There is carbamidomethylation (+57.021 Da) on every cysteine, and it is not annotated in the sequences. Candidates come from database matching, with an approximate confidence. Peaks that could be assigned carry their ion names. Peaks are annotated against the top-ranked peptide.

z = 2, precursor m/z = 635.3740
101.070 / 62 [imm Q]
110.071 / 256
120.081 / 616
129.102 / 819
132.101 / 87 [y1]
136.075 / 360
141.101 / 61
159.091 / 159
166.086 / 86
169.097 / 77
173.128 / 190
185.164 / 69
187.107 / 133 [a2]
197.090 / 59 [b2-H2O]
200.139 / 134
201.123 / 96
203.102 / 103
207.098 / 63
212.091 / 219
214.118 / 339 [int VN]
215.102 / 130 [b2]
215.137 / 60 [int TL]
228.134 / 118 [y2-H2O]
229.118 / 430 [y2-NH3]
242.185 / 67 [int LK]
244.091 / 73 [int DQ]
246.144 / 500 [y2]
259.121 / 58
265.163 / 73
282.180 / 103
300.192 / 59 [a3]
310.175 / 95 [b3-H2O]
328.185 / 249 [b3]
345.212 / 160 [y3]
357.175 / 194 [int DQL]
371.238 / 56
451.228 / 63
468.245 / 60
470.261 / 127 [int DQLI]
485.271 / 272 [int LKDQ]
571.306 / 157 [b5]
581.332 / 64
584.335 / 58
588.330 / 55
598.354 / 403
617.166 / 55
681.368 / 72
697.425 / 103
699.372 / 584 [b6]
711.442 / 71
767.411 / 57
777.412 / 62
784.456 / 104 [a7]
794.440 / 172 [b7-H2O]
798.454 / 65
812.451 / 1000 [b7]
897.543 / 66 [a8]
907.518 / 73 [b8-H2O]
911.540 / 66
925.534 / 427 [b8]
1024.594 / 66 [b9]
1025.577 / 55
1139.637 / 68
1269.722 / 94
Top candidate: [+42.0106]-ATLKDQLIVNL
Match confidence: very strong
Alternatives: nothing close
Modifications: acetylation on the N-terminus
Elemental formula: C57H100N14O18
Calculated mass: 1268.7340 Da
Precursor mass error: -0.4 ppm
Backbone bonds with an ion: 8 of 10
From protein: L-lactate dehydrogenase A chain (Ldha, P06151)
Species: Mus musculus
Order not shown by the fragments: A1-T2, K4-D5

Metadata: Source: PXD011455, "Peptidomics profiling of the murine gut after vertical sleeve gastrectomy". The material is from Mus musculus. Experimental condition: extract: 80% acetonitrile supernatant, HLB solid phase extraction, reduced and alkylated peptides. A protease was not used on the sample before the peptides were measured. Instrument used: Q Exactive.